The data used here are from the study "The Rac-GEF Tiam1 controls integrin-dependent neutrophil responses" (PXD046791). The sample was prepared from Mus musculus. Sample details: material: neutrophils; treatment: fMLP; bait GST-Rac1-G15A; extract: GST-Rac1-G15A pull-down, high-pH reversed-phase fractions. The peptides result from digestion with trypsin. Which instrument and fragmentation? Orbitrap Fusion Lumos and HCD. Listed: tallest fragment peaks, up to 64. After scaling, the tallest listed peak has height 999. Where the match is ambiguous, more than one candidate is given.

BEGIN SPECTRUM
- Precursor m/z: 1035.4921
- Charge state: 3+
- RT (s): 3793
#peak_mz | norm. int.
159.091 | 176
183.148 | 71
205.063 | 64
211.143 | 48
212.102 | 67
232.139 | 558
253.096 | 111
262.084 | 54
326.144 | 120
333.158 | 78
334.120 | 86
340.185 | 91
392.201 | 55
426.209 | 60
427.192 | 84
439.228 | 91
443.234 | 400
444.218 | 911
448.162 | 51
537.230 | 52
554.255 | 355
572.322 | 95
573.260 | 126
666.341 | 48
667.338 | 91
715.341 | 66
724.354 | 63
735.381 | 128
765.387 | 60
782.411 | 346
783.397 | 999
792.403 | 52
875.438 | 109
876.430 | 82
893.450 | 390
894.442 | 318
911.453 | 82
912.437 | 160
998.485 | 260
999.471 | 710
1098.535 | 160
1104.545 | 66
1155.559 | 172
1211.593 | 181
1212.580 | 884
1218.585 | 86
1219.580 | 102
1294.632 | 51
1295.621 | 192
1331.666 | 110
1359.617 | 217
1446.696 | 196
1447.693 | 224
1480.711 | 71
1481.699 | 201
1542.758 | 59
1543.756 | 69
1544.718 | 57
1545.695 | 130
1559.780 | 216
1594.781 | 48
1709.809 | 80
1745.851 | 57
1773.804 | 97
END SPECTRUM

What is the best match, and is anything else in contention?
* KLMAQYGTPNNIDIWM[+15.9949]GGVSEPLEPN[+0.9840]GR (98%)

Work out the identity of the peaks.
783.397 (y7) | 444.218 (y4) | 1212.580 (y12) | 999.471 (y9) | 232.139 (y2) | 893.450 (b8) | 554.255 (int PNNID) | 1447.693 (b13 isotope) | 1359.617 (y13) | 1559.780 (b14) | 1481.699 (y14-CH4SO) | 1446.696 (b13) | 1295.621 (y13-CH4SO) | 159.091 (imm. W) | 1155.559 (y11) | 912.437 (y8) | 1098.535 (y10) | 1545.695 (y14) | 735.381 (b6) | 573.260 (y5) | 326.144 (int PNN) | 1331.666 (b12) | 875.438 (b8-H2O) | 1219.580 (b11 isotope) | 1773.804 (y16) | 572.322 (b5) | 340.185 (int EPL) | 667.338 (int PNNIDI) | 439.228 (int PNNI) | 1218.585 (b11) | 334.120 (int WM[+15.9949]) | 427.192 (y4-NH3) | 876.430 (b8-NH3) | 1709.809 (y16-CH4SO) | 183.148 (int PL-CO) | 1543.756 (b14-NH3 isotope) | 212.102 (int PN) | 715.341 (b13-NH3++) | 1104.545 (b10) | 205.063 (int M[+15.9949]G) | 765.387 (y7-H2O) | 426.209 (y4-H2O) | 1542.758 (b14-NH3) | 1745.851 (b15) | 392.201 (y7++) | 262.084 (int M[+15.9949]GG) | 792.403 (b7) | 448.162 (int WM[+15.9949]GG) | 211.143 (int PL) | 1594.781 (y15-CH4SO) | 666.341 (b12++)

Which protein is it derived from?
Myeloperoxidase (Mpo, P11247), residues 603 to 630.

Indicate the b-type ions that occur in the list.
b5, b6, b7, b8, b10, b11, b12, b13, b14 and b15.